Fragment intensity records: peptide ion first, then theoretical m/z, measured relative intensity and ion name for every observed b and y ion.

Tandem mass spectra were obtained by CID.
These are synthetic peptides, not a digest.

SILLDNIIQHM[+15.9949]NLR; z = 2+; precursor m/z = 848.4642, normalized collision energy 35
288.203 3 y2
314.207 18 b3
402.246 14 y3
427.292 6 b4
464.245 2 y7^2
542.318 11 b5
549.281 26 y4
574.327 1 b10^2
577.809 40 y9^2
635.322 11 y10^2
647.845 2 b11^2
656.361 12 b6
686.340 98 y5
691.864 30 y11^2
704.866 3 b12^2
748.406 69 y12^2
761.408 3 b13^2
769.445 37 b7
804.948 6 y13^2
814.399 100 y6
882.529 7 b8
927.483 97 y7
1010.588 10 b9
1040.567 18 y8
1147.647 25 b10
1154.610 52 y9
1269.637 32 y10
1294.682 11 b11
1382.721 12 y11
1408.725 5 b12
1495.805 2 y12
1521.809 12 b13

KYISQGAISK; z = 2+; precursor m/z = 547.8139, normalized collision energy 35
234.145 13 y2
292.166 9 b2
339.184 2 b6^2
347.229 5 y3
374.703 2 b7^2
402.235 2 y8^2
405.250 12 b3
418.266 3 y4
474.761 11 b9^2
475.287 18 y5
483.766 10 y9^2
492.282 8 b4
603.346 8 y6
620.340 5 b5
677.362 4 b6
690.378 53 y7
748.399 8 b7
803.462 78 y8
861.483 24 b8
948.515 13 b9
966.525 100 y9

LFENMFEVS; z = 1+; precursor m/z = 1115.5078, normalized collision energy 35
504.245 3 b4
635.286 4 b5
782.354 10 b6
855.355 2 y7
911.397 21 b7
1010.465 100 b8

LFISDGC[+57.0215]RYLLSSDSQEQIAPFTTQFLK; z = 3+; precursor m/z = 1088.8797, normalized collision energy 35
374.244 1 b3
407.265 2 y3
491.274 1 y8^2
576.303 1 b5
636.372 3 y5
647.364 2 y11^2
711.885 1 y12^2
737.419 6 y6
756.879 1 b13^2
775.914 1 y13^2
793.355 1 b7
814.393 2 b14^2
819.430 2 y14^2
857.909 3 b15^2
884.488 2 y7
920.460 6 y16^2
921.938 5 b16^2
949.456 3 b8
963.976 6 y17^2
981.540 100 y8
986.459 11 b17^2
1020.518 7 y18^2
1050.489 25 b18^2
1052.578 79 y9
1077.060 5 y19^2
1107.031 5 b19^2
1112.519 4 b9
1142.549 45 b20^2
1165.662 15 y10
1225.603 12 b10
1264.610 7 b22^2
1293.720 6 y11
1315.134 3 b23^2
1316.657 2 y22^2
1338.688 20 b11
1345.168 1 y23^2
1365.658 2 b24^2
1402.682 2 y24^2
1422.763 10 y12
1425.719 6 b12
1429.687 3 b25^2
1446.198 1 y25^2
1512.752 2 b13
1550.821 2 y13
1627.778 3 b14
1637.853 2 y14
1714.811 1 b15
1842.869 2 b16
1971.912 1 b17

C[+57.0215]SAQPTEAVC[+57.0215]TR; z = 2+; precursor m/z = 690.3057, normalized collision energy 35
248.070 6 b2
276.167 1 y2
319.107 13 b3
436.197 13 y3
447.166 25 b4
467.227 2 y8^2
531.256 2 y9^2
535.266 6 y4
544.218 2 b5
566.774 2 y10^2
606.303 9 y5
610.290 1 y11^2
645.266 2 b6
735.345 3 y6
774.309 3 b7
836.393 2 y7
845.346 2 b8
933.446 100 y8
944.414 7 b9
1061.504 8 y9
1104.445 1 b10
1132.542 6 y10

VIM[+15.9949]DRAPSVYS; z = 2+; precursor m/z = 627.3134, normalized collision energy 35
213.160 2 b2
269.113 29 y2
360.195 2 b3
368.182 2 y3
443.726 3 b8^2
455.214 5 y4
493.260 22 b9^2
521.237 8 y9^2
552.266 27 y5
574.792 100 b10^2
577.779 3 y10^2
702.360 26 b6
779.405 1 y7
799.413 1 b7
886.445 6 b8
894.432 3 y8
985.514 60 b9
1041.467 8 y9

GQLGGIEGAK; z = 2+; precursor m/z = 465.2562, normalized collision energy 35
147.113 2 y1
186.087 50 b2
218.150 2 y2
275.171 8 y3
299.171 37 b3
356.193 7 b4
372.716 8 y8^2
404.214 10 y4
413.214 2 b5
436.745 6 y9^2
517.298 3 y5
526.298 5 b6
574.320 15 y6
631.341 100 y7
655.341 5 b7
712.362 2 b8
744.425 89 y8
783.400 7 b9

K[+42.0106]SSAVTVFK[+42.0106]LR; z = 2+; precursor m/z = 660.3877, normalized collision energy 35
258.145 13 b2
288.203 9 y2
345.177 11 b3
416.214 7 b4
452.784 1 y7^2
458.309 22 y3
488.303 2 y8^2
515.282 27 b5
531.819 1 y9^2
575.335 1 y10^2
605.377 62 y4
616.330 7 b6
704.445 21 y5
715.398 12 b7
805.493 100 y6
862.467 5 b8
904.561 34 y7
975.599 13 y8
1032.572 6 b9
1062.631 36 y9
1145.656 5 b10
1149.663 4 y10

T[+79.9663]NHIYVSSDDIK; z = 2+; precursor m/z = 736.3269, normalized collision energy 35
260.197 35 y2
296.064 2 b2
375.224 11 y3
404.673 2 b6^2
433.123 9 b3
448.189 55 b7^2
490.251 4 y4
491.705 2 b8^2
520.269 1 y9^2
546.207 10 b4
549.219 2 b9^2
577.283 11 y5
588.798 47 y10^2
606.732 1 b10^2
645.820 33 y11^2
663.274 1 b11^2
664.315 41 y6
709.271 7 b5
763.383 27 y7
808.339 9 b6
895.371 1 b7
926.447 100 y8
982.403 2 b8
1039.531 64 y9
1097.430 8 b9
1176.589 4 y10
1212.457 11 b10
1325.541 4 b11

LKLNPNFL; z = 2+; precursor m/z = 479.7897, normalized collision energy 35
242.186 1 b2
279.170 14 y2
340.708 2 b6^2
393.213 1 y3
414.242 100 b7^2
423.248 7 y7^2
469.313 28 b4
490.266 16 y4
566.366 3 b5
604.309 4 y5
680.409 36 b6
827.477 28 b7

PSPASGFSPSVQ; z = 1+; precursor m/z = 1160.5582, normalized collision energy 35
353.182 1 b4
430.230 10 y4
440.214 2 b5
517.262 8 y5
644.304 20 b7
664.330 1 y6
721.352 4 y7
731.336 29 b8
808.384 10 y8
828.389 3 b9
879.421 2 y9
915.421 8 b10
976.473 79 y10
1014.489 100 b11
1063.505 3 y11

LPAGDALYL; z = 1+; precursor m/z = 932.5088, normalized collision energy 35
295.165 4 y2
339.203 2 b4
408.249 4 y3
454.230 18 b5
479.286 3 y4
525.267 42 b6
638.351 66 b7
651.335 5 y6
722.372 2 y7
801.414 100 b8
819.425 20 y8

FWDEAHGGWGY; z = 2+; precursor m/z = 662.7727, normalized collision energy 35
239.103 14 y2
334.155 37 b2
425.182 6 y3
449.182 12 b3
450.685 2 b8^2
482.203 2 y4
539.225 8 y5
543.725 10 b9^2
572.236 48 b10^2
578.225 5 b4
589.239 17 y10^2
649.262 5 b5
676.284 11 y6
747.321 14 y7
786.321 14 b6
843.342 4 b7
876.363 18 y8
900.363 16 b8
991.390 100 y9
1086.443 36 b9
1143.464 19 b10
1177.470 4 y10